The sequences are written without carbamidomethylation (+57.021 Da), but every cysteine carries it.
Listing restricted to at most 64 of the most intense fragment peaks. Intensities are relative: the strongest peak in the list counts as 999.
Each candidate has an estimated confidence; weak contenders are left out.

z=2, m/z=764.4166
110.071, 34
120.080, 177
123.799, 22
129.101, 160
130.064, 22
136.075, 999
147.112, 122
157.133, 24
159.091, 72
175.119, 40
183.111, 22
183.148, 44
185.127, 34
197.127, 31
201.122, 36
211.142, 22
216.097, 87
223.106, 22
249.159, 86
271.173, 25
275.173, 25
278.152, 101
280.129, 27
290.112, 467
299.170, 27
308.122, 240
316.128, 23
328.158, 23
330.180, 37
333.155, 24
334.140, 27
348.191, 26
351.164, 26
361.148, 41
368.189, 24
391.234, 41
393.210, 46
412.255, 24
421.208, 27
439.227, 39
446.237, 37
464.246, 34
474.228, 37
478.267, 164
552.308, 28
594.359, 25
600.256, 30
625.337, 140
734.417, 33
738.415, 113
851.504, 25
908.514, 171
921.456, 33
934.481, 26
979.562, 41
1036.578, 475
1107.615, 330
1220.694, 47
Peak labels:
y1 147.112
y2 278.152
y3 391.234
y4 478.267
y5 625.337
y6 738.415
y7 851.504
y8 908.514
y9 979.562
y10 1036.578
y11 1107.615
y12 1220.694
b3 308.122
b4 421.208
y1-H2O 129.101
b3-H2O 290.112
b5-H2O 474.228
a3 280.129
a4 393.210
int LA-CO 157.133
int SI-H2O 183.111
int LA 185.127
int SI 201.122
int GAGL 299.170
int YLA 348.191
F immonium 120.080
Y immonium 136.075
Peptide: GSYLAGAGLLFSIMK
Assignment confidence: very high
PTMs: none; Chemical formula: C71H114N16O19S; Theoretical neutral mass: 1526.8167 Da; Precursor mass error: +1.3 ppm; Explained intensity: 79%; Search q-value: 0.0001; Precursor neutral mass: 1526.819 Da

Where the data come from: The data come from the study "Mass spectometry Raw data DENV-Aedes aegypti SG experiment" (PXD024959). The study's record names Aedes aegypti and Dengue virus. Cleavage enzyme: trypsin.